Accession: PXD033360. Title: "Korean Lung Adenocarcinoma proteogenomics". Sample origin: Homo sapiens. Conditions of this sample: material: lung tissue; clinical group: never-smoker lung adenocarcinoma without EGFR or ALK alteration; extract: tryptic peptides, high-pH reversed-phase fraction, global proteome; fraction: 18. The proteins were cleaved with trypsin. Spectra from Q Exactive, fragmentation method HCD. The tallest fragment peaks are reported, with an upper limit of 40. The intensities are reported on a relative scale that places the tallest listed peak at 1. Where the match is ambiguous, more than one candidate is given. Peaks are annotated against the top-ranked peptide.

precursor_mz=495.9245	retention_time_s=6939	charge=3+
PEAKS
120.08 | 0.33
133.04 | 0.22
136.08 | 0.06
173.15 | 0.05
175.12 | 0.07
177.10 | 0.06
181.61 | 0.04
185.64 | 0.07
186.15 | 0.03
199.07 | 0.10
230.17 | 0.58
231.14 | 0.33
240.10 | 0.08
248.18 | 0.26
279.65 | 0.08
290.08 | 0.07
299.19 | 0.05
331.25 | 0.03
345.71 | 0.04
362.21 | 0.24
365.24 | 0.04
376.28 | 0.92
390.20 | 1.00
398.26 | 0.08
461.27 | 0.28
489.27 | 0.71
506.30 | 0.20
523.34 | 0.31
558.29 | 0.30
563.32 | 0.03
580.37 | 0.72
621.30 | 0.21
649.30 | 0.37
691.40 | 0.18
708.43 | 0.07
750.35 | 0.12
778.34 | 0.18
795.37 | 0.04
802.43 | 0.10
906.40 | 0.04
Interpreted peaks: 376.28 -> y1 | 523.34 -> y2 | 580.37 -> y3 | 708.43 -> y4 | 390.20 -> b1 | 489.27 -> b2 | 649.30 -> b3 | 778.34 -> b4 | 906.40 -> b5 | 691.40 -> y4-17 | 362.21 -> a1 | 461.27 -> a2 | 621.30 -> a3 | 750.35 -> a4 | 290.08 -> int. C[+57.0215]E | 120.08 -> immonium F | 133.04 -> immonium C(cam) | 230.17 -> tag ion
Interpretation: [+229.1629]-C[+57.0215]VC[+57.0215]EQGFK[+229.1629]
Reliability: very strong
Mods: a TMT 6/10/11-plex tag on the N-terminus, carbamidomethylation on C1, carbamidomethylation on C3 and a TMT 6/10/11-plex tag on K8 | Calculated mass: 1484.7522 Da | Precursor mass error: -0.3 ppm | Cleavages seen: 7 of 7 | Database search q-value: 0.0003 | Source protein: Tenascin (TNC, P24821) | Neutral mass: 1484.752 Da | Order not shown by the fragments: none